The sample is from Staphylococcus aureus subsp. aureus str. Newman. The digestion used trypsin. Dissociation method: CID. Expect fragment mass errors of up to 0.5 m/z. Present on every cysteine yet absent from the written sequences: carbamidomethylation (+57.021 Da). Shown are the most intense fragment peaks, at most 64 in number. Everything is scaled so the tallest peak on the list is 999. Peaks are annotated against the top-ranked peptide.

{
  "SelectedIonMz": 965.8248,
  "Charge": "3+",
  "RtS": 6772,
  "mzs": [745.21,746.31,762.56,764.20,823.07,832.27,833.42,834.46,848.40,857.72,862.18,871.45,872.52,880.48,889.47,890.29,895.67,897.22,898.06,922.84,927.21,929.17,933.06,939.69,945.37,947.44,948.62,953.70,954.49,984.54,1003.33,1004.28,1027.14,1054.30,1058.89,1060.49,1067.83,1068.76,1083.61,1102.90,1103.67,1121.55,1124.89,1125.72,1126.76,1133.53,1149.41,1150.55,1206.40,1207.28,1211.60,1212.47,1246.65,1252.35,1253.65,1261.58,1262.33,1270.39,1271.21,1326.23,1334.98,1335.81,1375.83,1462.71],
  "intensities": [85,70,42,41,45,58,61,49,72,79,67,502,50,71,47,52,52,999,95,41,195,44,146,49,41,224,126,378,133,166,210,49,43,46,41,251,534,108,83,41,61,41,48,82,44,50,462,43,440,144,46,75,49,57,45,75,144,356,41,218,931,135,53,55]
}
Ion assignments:
897.22  y16²⁺
1334.98  y23²⁺
1067.83  y19²⁺
1149.41  y20²⁺
1206.40  y21²⁺
953.70  y17²⁺
1270.39  y22²⁺
1003.33  y18²⁺
933.06  y24³⁺
745.21  b6-NH3
1125.72  y10
848.40  y15²⁺
1103.67  b9
1253.65  y11
1126.76  y10 isotope
Sequence: VQEQNYEVIPETIVKDDYVLSSAQK
P(correct): 99%
Other possibilities: none close
PTMs: none
Explained intensity: 53%
Backbone bonds with an ion: 12 of 24
Precursor neutral mass: 2894.453 Da